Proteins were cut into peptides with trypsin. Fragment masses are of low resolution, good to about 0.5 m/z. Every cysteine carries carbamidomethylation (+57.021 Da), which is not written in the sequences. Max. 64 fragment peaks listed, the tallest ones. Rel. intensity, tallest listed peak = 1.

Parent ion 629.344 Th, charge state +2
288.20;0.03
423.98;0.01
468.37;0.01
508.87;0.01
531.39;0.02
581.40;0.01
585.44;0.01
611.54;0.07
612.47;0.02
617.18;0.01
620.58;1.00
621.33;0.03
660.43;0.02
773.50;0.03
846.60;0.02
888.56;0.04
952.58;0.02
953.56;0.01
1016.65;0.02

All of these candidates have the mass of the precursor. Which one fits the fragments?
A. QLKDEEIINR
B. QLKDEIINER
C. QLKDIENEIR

Answer: C (QLKDIENEIR). The number of matched b and y ions is 4 for A, 5 for B and 7 for C.

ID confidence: very high, 99%
Annotated peaks: 288.20 y2; 468.37 b4-NH3; 531.39 y4; 581.40 b5-NH3; 620.58 precursor-H2O++; 773.50 y6; 888.56 y7; 952.58 b8-H2O; 1016.65 y8